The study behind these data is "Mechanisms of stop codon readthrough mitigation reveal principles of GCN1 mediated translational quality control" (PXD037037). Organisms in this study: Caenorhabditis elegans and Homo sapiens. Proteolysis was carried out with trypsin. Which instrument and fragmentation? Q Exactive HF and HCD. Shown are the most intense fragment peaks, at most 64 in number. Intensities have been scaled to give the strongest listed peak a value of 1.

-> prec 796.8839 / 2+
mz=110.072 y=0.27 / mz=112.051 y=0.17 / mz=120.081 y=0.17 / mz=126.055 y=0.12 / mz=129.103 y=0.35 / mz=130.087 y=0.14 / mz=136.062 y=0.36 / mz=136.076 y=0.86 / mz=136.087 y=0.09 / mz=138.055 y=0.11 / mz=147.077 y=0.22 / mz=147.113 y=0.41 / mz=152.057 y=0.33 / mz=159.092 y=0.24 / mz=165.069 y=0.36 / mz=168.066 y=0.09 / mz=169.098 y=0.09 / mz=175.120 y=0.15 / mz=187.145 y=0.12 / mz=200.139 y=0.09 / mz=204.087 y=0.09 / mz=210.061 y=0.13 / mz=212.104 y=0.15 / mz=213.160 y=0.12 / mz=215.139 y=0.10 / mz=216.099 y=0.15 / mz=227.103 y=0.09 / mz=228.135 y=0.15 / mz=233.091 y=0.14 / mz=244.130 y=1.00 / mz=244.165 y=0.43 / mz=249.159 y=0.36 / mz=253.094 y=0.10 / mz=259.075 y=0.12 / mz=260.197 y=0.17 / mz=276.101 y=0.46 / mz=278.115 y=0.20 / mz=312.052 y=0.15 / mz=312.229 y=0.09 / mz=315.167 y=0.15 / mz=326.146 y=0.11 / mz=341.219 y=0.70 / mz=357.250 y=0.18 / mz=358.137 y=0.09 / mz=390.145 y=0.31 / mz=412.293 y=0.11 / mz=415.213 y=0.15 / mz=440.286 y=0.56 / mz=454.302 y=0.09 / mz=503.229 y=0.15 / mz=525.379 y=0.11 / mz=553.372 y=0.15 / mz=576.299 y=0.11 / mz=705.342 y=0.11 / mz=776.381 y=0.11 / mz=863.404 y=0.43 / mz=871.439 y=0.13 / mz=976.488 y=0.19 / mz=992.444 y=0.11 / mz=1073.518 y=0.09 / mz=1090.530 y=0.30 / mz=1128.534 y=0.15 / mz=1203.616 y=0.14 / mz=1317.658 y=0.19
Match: M(+15.99)QNLNLSAENSDLK
ID confidence: almost certain, 99%
Calculated mass: 1591.7512 Da | Mass error: +1.3 ppm | Backbone bonds with an ion: 10 of 13 | From protein: Transmembrane protein (CELE_F22E5.9, O16705) | Position in protein: 76-89 | Organism: Caenorhabditis elegans
Peak identities:
mz=110.072 y=0.27 ann=none / mz=112.051 y=0.17 ann=none / mz=120.081 y=0.17 ann=none / mz=126.055 y=0.12 ann=none / mz=129.103 y=0.35 ann=y1-H2O / mz=130.087 y=0.14 ann=y1-NH3 / mz=136.062 y=0.36 ann=none / mz=136.076 y=0.86 ann=none / mz=136.087 y=0.09 ann=none / mz=138.055 y=0.11 ann=none / mz=147.077 y=0.22 ann=none / mz=147.113 y=0.41 ann=y1 / mz=152.057 y=0.33 ann=none / mz=159.092 y=0.24 ann=none / mz=165.069 y=0.36 ann=none / mz=168.066 y=0.09 ann=none / mz=169.098 y=0.09 ann=none / mz=175.120 y=0.15 ann=none / mz=187.145 y=0.12 ann=none / mz=200.139 y=0.09 ann=none / mz=204.087 y=0.09 ann=none / mz=210.061 y=0.13 ann=none / mz=212.104 y=0.15 ann=b2-CH4SO / mz=213.160 y=0.12 ann=none / mz=215.139 y=0.10 ann=none / mz=216.099 y=0.15 ann=none / mz=227.103 y=0.09 ann=none / mz=228.135 y=0.15 ann=none / mz=233.091 y=0.14 ann=none / mz=244.130 y=1.00 ann=none / mz=244.165 y=0.43 ann=none / mz=249.159 y=0.36 ann=none / mz=253.094 y=0.10 ann=none / mz=259.075 y=0.12 ann=b2-NH3 / mz=260.197 y=0.17 ann=y2 / mz=276.101 y=0.46 ann=b2 / mz=278.115 y=0.20 ann=none / mz=312.052 y=0.15 ann=none / mz=312.229 y=0.09 ann=none / mz=315.167 y=0.15 ann=internal NLS / mz=326.146 y=0.11 ann=b3-CH4SO / mz=341.219 y=0.70 ann=internal LNL / mz=357.250 y=0.18 ann=none / mz=358.137 y=0.09 ann=none / mz=390.145 y=0.31 ann=b3 / mz=412.293 y=0.11 ann=none / mz=415.213 y=0.15 ann=none / mz=440.286 y=0.56 ann=none / mz=454.302 y=0.09 ann=none / mz=503.229 y=0.15 ann=b4 / mz=525.379 y=0.11 ann=none / mz=553.372 y=0.15 ann=none / mz=576.299 y=0.11 ann=y5 / mz=705.342 y=0.11 ann=y6 / mz=776.381 y=0.11 ann=y7 / mz=863.404 y=0.43 ann=y8 / mz=871.439 y=0.13 ann=none / mz=976.488 y=0.19 ann=y9 / mz=992.444 y=0.11 ann=none / mz=1073.518 y=0.09 ann=y10-NH3 / mz=1090.530 y=0.30 ann=y10 / mz=1128.534 y=0.15 ann=none / mz=1203.616 y=0.14 ann=y11 / mz=1317.658 y=0.19 ann=y12